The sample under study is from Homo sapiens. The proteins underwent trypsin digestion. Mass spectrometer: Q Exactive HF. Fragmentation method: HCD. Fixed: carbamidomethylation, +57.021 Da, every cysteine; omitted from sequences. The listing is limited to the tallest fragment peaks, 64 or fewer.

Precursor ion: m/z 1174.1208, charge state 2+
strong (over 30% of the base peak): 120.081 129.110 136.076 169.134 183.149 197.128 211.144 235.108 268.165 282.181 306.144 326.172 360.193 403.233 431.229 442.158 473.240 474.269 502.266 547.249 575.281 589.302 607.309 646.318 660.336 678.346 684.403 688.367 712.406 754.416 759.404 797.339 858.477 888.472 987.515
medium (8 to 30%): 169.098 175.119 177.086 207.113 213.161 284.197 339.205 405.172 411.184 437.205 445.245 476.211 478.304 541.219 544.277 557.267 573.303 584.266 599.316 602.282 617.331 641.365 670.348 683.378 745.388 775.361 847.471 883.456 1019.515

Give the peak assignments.
431.229 → internal APVY
360.193 → internal PVY
607.309 → y6
502.266 → internal PVYAA
759.404 → b8
688.367 → b7
473.240 → internal PIDF
282.181 → internal PIA
120.081 → F immonium
858.477 → b9
326.172 → internal VEP
678.346 → y7
589.302 → y6-H2O
987.515 → b10
136.076 → Y immonium
306.144 → internal YAA
660.336 → y7-H2O
268.165 → internal APV
683.378 → internal PIDFPI
641.365 → internal PIAPVY
284.197 → b3
478.304 → internal PIAPV
411.184 → y4
599.316 → b6-H2O
617.331 → b6
177.086 → y2
213.161 → b2

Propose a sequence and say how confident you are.
IVAFADAAVEPIDFPIAPVYAAS, confident

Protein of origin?
Acetyl-CoA acetyltransferase, mitochondrial (ACAT1, P24752), residues 312 to 334.